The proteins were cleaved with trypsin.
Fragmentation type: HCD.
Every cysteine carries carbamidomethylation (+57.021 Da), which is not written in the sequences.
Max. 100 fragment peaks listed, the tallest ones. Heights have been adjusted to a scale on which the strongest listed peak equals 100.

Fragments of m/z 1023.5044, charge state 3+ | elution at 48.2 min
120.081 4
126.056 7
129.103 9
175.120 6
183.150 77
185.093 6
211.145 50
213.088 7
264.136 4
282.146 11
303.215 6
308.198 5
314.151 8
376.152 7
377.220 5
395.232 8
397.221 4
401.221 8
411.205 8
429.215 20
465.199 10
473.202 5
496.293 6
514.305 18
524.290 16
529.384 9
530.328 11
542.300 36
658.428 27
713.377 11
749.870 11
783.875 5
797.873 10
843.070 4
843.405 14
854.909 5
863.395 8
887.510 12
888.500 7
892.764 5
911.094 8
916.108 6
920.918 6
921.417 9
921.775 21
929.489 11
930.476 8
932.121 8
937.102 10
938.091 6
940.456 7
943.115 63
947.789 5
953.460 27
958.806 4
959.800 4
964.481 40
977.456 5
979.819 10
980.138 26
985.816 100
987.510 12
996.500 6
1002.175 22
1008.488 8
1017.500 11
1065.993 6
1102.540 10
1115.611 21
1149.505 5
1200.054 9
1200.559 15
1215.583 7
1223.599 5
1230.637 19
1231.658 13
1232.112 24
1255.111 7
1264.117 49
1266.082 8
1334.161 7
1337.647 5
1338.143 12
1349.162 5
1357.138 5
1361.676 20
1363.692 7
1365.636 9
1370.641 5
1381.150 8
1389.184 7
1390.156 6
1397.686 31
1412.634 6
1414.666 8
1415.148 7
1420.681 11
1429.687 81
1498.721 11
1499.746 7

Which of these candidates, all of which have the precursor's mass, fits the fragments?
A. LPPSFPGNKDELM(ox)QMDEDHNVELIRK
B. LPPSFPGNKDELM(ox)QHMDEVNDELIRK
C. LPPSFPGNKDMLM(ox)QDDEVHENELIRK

B

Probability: 0.99
Fragment ions: 120.081 imm. F, 129.103 y1-H2O, 183.150 a2, 211.145 b2, 264.136 internal PPS-H2O, 282.146 internal PPS, 303.215 y2, 308.198 b3, 377.220 b4-H2O, 395.232 b4, 397.221 internal PGNK, 429.215 internal PPSF, 514.305 a5, 524.290 b5-H2O, 529.384 y4, 542.300 b5, 658.428 y5, 749.870 y12 2+, 887.510 y7, 953.460 y24 3+, 977.456 b17 2+, 1002.175 precursor-CH4SO 3+, 1008.488 y16 2+, 1017.500 precursor-H2O 3+, 1065.993 y17 2+, 1115.611 y9, 1215.583 y20 2+, 1230.637 y10, 1232.112 y21-CH4SO 2+, 1255.111 y21-H2O 2+, 1264.117 y21 2+, 1337.647 y22 2+, 1338.143 y22 2+ isotope, 1349.162 y23-CH4SO 2+, 1361.676 y11, 1381.150 y23 2+, 1397.686 y24-CH4SO 2+, 1420.681 y24-H2O 2+, 1429.687 y24 2+, 1498.721 y12